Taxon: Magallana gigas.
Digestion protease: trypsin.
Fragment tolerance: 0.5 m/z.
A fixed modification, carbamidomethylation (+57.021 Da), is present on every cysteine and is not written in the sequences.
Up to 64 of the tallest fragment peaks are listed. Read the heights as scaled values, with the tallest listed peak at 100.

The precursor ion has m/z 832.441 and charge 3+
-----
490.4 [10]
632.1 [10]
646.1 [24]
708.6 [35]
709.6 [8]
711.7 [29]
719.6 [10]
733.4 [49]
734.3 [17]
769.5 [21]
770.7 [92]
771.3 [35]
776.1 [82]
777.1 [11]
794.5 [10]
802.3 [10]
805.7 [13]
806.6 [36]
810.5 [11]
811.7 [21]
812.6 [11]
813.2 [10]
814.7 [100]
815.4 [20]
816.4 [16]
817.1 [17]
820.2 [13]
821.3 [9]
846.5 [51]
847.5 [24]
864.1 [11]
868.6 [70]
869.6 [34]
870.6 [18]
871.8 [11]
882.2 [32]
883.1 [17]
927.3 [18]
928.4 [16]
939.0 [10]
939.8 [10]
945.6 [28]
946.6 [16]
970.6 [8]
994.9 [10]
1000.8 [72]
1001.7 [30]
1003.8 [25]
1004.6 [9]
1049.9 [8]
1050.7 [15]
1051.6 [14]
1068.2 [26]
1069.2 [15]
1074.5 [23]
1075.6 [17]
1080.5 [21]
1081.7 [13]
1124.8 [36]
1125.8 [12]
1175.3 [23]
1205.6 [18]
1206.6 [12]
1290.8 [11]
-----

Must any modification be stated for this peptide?
No reportable modification.

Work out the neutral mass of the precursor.
Evaluating 3 × (m/z − 1.00728) gives 2494.301 Da.

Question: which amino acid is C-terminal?
Lysine, K.

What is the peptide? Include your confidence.
ARLEGLEVPDPIMEVINEELTK [very strong]

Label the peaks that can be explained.
814.7 -> y14++, 776.1 -> b14++, 868.6 -> b8, 846.5 -> y7, 733.4 -> y6, 1124.8 -> b20++, 708.6 -> y12++, 869.6 -> b8 isotope, 882.2 -> b16++, 711.7 -> b13++, 945.6 -> y8, 1068.2 -> b19++, 1003.8 -> b18++, 646.1 -> b12++, 847.5 -> y7 isotope, 1074.5 -> y9, 1175.3 -> b21++, 769.5 -> b7, 1080.5 -> b10, 1205.6 -> y10, 734.3 -> y6 isotope, 1075.6 -> y9 isotope, 946.6 -> y8 isotope, 1081.7 -> b10 isotope, 1206.6 -> y10 isotope, 1290.8 -> b12, 864.1 -> y15++, 939.0 -> b17++, 490.4 -> y4

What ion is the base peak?
The ion at m/z 814.7 is y14++, corresponding to the last 14 residues (PDPIMEVINEELTK), charge 2+.

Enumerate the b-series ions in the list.
b7, b8, b10, b12, b13, b14, b16, b17, b18, b19, b20 and b21.